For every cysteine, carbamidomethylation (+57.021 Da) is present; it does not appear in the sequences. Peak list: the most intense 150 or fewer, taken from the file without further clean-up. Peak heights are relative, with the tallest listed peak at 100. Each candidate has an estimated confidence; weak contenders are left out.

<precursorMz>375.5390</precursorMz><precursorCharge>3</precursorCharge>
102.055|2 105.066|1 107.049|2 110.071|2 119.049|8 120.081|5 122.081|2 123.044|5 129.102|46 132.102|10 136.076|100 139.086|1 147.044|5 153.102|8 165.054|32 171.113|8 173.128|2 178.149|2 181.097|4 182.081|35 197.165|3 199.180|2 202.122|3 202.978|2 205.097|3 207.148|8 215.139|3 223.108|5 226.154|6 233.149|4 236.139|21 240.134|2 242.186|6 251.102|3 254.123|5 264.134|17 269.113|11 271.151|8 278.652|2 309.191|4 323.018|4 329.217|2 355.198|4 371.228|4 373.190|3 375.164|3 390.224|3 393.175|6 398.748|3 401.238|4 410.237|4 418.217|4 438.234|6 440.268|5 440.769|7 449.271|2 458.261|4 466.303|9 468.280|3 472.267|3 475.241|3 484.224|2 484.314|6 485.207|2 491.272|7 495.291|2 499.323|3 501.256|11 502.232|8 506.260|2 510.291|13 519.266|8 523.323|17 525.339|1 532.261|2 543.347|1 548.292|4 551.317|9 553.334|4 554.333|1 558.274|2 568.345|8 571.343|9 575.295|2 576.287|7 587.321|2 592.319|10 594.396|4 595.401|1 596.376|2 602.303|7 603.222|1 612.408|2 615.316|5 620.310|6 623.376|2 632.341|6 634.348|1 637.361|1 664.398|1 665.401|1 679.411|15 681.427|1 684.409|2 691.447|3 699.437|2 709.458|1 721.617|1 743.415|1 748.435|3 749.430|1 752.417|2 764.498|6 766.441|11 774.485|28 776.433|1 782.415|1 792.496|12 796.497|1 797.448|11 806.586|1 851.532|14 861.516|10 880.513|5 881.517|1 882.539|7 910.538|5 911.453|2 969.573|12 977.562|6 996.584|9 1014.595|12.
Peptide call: M[+15.9949]PKELKLSY, high
PTMs: oxidation on M1 | Chemical formula: C51H85N11O15S | Precursor mass error: +0.4 ppm | Share of listed intensity explained: 33% | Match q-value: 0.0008 | Measured neutral mass: 1123.595 Da
What each peak is: 102.06 -> E immonium; 136.08 -> Y immonium; 181.10 -> b2-CH4SO; 182.08 -> y1; 251.10 -> y2-H2O; 269.11 -> y2; 309.19 -> b3-CH4SO; 329.22 -> int. KLS; 355.20 -> int. PKE; 371.23 -> int. KEL; 373.19 -> b3; 438.23 -> b4-CH4SO; 468.28 -> int. PKEL; 472.27 -> b8²⁺; 484.22 -> b4-H2O; 484.31 -> int. ELKL; 485.21 -> b4-NH3; 499.32 -> int. KELK; 502.23 -> b4; 510.29 -> y4; 551.32 -> b5-CH4SO; 587.32 -> a5; 596.38 -> int. PKELK; 615.32 -> b5; 623.38 -> y5; 679.41 -> b6-CH4SO; 709.46 -> int. PKELKL; 743.42 -> b6; 752.42 -> y6; 792.50 -> b7-CH4SO; 880.51 -> y7; 881.52 -> y7 M+1; 977.56 -> y8

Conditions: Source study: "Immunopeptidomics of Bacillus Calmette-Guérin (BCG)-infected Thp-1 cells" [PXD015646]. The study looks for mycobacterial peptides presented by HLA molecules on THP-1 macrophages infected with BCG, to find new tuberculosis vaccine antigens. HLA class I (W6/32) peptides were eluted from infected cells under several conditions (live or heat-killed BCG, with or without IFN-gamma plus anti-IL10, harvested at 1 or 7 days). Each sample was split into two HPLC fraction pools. Experimental condition: organism: Homo sapiens infected with Mycobacterium bovis BCG; strain: THP-1; material: macrophage-like cells (PMA-differentiated); treatment: infection with BCG-GFP; extract: HLA class I-bound peptides (W6/32 immunoprecipitation); fraction: pooled even HPLC fractions. No digest: the peptides were measured without adding a protease. Mass spectrometer: Orbitrap Fusion Lumos.